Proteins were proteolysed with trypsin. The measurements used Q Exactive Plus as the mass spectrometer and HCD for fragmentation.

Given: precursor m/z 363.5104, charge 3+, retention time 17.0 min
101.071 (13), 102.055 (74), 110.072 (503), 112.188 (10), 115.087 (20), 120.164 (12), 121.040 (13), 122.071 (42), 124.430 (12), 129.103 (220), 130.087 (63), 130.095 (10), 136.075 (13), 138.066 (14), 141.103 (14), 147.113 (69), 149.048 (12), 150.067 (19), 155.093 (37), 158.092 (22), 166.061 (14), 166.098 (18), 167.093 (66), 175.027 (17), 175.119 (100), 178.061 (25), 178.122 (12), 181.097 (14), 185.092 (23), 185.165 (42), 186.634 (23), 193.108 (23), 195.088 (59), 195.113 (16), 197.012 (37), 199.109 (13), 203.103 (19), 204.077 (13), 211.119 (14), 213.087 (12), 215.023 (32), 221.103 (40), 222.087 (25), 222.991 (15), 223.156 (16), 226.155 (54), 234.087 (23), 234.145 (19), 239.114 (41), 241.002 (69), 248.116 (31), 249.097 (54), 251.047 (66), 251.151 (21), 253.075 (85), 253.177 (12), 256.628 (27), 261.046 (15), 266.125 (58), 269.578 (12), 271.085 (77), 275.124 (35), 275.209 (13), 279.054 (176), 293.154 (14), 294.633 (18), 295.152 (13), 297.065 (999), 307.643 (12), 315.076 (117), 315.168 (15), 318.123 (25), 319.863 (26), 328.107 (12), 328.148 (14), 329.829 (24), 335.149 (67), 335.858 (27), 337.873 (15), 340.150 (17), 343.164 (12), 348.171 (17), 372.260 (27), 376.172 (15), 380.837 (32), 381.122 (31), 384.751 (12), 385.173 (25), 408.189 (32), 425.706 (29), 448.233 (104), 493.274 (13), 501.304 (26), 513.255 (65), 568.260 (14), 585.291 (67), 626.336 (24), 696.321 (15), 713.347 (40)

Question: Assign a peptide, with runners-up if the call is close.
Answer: THHQHLC[Carbamidomethyl]R (0.99)

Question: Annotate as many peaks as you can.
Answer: immonium Q (101.071) | immonium H (110.072) | y1-NH3 (158.092) | y1 (175.119) | a2 (211.119) | b2-H2O (221.103) | b2 (239.114) | y4²⁺ (293.154) | y2-NH3 (318.123) | y7³⁺ (329.829) | y2 (335.149) | b3 (376.172) | y6²⁺ (425.706) | y3 (448.233) | y4-NH3 (568.260) | y4 (585.291) | y5-NH3 (696.321) | y5 (713.347)